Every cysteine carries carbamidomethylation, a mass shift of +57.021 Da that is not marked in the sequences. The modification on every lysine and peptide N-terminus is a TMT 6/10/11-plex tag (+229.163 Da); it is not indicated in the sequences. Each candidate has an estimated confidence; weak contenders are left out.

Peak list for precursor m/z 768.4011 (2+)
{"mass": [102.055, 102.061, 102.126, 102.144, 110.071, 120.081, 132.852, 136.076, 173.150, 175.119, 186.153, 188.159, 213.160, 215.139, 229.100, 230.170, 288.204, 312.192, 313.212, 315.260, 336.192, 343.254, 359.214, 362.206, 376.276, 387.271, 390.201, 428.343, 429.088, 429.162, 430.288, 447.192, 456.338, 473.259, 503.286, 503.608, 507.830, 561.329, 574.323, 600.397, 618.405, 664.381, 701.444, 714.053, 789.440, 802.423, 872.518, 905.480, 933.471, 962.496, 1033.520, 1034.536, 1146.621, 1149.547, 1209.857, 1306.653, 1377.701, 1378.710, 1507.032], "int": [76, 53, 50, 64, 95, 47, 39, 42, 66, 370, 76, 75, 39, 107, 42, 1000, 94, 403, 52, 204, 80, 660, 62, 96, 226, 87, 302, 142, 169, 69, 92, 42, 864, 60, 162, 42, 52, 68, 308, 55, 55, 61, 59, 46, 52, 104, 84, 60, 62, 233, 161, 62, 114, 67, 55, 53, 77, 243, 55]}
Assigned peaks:
175.119: y_1 +R
288.204: y_2 +I
387.271: y_3 +V
962.496: y_8
1033.520: y_9 +A
1146.621: y_10 +L
390.201: b_1 +C
503.286: b_2 +L
574.323: b_3 +A
802.423: b_5 +PM
933.471: b_6 +M
1149.547: b_8 +SE
362.206: a_1
447.192: int. MSEV
102.055: E immonium
230.170: cleaved tag
Peptide call: CLAPMMSEVIR
Confidence in the match: high
Chemical formula: C62[13C]4H115N16[15N]O18S3; Bonds covered: 8 of 10; Organism: Rattus norvegicus

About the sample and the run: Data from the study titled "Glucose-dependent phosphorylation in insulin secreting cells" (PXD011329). The sample analysed here came from Rattus norvegicus. The protein sample was treated with trypsin for digestion. Note that the instrument was LTQ Orbitrap Elite.